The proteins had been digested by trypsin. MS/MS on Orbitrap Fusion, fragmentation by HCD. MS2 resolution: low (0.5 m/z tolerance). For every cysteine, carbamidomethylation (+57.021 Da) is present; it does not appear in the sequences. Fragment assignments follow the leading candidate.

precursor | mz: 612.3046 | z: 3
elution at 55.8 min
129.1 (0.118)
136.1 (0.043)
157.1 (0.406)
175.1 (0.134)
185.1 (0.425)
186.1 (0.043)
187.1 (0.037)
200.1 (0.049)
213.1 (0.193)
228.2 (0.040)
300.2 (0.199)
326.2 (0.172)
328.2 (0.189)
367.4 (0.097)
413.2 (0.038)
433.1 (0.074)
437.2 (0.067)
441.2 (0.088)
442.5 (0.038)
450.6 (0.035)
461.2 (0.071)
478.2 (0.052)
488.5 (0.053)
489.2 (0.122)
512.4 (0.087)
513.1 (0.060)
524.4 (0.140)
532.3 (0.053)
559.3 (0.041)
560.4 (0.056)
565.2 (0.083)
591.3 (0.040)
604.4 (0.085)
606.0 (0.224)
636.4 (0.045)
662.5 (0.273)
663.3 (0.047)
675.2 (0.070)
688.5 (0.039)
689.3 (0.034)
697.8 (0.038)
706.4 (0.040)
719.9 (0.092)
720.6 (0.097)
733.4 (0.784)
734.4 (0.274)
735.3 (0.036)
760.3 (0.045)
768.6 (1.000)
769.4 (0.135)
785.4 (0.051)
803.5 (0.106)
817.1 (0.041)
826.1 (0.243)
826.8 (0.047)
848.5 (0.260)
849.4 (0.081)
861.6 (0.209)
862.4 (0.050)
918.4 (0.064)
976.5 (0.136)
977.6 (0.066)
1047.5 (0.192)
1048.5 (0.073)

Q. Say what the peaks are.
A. 175.1 = y1 +R, 437.2 = y3 +FD, 565.2 = y4 +Q, 636.4 = y5 +A, 733.4 = y6 +P, 367.4 = y6++, 848.5 = y7 +D, 976.5 = y8 +K, 489.2 = y8++, 326.2 = y8+++, 1047.5 = y9 +A, 524.4 = y9++, 606.0 = y10++ +Y, 662.5 = y11++ +L, 719.9 = y12++ +D, 768.6 = y13++ +P, 826.1 = y14++ +D, 861.6 = y15++ +A, 185.1 = b2 +LA, 300.2 = b3 +D, 512.4 = b5 +PD, 591.3 = b11-H2O++, 157.1 = a2 or y1-H2O, 136.1 = imm. Y, 734.4 = y6 M+1, 849.4 = y7 M+1, 977.6 = y8 M+1, 1048.5 = y9 M+1

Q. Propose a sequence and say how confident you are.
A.
1) LADPDLYAKDPAQFDR | 99%

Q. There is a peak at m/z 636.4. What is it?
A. What appears at m/z 636.4 is y5, namely the last 5 residues (AQFDR), charge 1+.

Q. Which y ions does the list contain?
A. y1, y3, y4, y5, y6, y7, y8, y9, y10, y11, y12, y13, y14 and y15.

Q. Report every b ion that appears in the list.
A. b2, b3 and b5.

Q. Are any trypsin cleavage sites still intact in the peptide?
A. The chain stayed uncut after K9, which makes 1.